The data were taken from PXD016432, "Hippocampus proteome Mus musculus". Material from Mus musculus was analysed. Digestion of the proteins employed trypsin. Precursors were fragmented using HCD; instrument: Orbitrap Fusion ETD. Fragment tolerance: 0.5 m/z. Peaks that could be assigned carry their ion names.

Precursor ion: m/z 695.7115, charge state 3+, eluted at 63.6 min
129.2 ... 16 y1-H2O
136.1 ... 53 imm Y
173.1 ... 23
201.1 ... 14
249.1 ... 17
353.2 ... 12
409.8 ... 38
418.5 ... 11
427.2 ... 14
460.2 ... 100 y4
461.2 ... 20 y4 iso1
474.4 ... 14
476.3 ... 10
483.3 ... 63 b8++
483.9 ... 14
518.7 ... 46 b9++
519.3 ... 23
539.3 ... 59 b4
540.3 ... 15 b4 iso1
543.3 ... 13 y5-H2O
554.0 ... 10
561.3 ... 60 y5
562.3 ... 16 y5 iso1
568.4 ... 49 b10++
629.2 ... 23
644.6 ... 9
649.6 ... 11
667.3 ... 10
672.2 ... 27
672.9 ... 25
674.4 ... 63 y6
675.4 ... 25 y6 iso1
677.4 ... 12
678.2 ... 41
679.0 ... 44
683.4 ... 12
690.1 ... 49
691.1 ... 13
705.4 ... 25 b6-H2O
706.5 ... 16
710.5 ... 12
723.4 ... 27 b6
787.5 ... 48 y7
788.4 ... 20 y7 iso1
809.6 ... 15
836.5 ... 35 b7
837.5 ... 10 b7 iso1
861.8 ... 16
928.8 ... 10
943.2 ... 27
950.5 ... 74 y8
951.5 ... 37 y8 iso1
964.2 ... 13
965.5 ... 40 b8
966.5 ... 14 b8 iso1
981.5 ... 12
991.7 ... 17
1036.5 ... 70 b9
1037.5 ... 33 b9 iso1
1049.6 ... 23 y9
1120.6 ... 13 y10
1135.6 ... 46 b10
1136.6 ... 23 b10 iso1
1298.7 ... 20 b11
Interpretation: (+43.01)-REPLPSLEAVYLITPSEK - low, 55%